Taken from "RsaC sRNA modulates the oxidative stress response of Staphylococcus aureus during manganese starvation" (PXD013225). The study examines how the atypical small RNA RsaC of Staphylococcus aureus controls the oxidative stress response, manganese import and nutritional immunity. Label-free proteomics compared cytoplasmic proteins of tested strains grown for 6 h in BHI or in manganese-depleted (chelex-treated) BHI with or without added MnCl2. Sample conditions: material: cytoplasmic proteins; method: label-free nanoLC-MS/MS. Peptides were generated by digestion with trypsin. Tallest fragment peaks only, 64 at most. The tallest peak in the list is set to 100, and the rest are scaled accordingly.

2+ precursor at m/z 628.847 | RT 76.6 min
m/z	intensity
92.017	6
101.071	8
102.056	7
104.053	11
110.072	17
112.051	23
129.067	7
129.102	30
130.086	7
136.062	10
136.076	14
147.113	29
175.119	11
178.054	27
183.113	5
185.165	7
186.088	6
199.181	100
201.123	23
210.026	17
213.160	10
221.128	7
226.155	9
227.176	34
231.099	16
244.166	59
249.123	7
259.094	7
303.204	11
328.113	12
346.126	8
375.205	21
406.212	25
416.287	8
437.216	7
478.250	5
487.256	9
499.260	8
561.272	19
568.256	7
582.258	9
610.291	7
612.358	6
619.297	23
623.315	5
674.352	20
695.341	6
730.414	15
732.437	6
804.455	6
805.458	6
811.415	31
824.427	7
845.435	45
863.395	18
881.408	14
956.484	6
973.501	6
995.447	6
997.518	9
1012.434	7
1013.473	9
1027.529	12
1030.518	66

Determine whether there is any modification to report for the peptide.
Modifications to report: none.

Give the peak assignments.
y1 +K = 147.11; y3 +GV = 303.20; y4 +I = 416.29; y7 +GEQ = 730.41; y8 +D = 845.44; y9 +Q = 973.50; y9^2 = 487.26; y10 +G = 1030.52; b2 +LI = 227.18; y1-H2O = 129.10; y1-NH3 = 130.09; y9-NH3 = 956.48; y9-H2O^2 = 478.25; b7-H2O = 695.34; a2 = 199.18; imm. Q = 101.07; imm. E = 102.06

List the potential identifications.
1. LIGQDGEQIGVK (confidence 0.99)
Another precursor seems to contribute: EESVHLADMPK (2+, m/z 628.30): y2 = 244.17; b2 = 259.09; b3 = 346.13; y3 = 375.21; y5 = 561.27; y6 = 674.35; y7 = 811.42; b8 = 881.41; y9 = 997.52